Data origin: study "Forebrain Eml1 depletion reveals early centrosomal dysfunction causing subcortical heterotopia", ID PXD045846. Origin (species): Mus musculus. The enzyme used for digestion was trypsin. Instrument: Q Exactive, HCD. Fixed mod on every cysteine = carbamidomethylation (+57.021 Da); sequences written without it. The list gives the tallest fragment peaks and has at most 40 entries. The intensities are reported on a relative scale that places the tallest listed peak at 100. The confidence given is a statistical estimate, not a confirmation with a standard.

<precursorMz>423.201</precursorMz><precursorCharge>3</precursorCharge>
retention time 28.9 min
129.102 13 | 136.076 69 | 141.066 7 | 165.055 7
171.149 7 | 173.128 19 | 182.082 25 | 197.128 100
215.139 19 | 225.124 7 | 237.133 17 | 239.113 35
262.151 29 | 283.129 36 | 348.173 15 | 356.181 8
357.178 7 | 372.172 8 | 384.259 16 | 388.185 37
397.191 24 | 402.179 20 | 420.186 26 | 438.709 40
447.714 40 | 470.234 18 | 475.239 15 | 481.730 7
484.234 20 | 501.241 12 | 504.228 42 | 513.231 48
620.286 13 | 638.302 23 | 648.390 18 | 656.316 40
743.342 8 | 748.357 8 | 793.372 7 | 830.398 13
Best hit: ELMTHHVHTY, probability 99%
Modified residues: none; Calculated monoisotopic mass: 1266.5815 Da; Cleavages seen: 7 of 9; Species: Mus musculus; Precursor neutral mass: 1266.581 Da
Fragment annotation: 136.08 -> imm Y; 513.23 -> y8^2; 504.23 -> y8-H2O^2; 438.71 -> y7-H2O^2; 656.32 -> y5; 447.71 -> y7^2; 388.19 -> y6-H2O^2; 283.13 -> y2; 239.11 -> TH internal; 420.19 -> y3; 182.08 -> y1; 397.19 -> y6^2; 638.30 -> y5-H2O; 402.18 -> y3-H2O; 484.23 -> b8-H2O^2; 215.14 -> a2; 237.13 -> HV internal; 475.24 -> THHV internal; 830.40 -> b7-H2O; 501.24 -> y4-H2O; 225.12 -> b2-H2O; 793.37 -> y6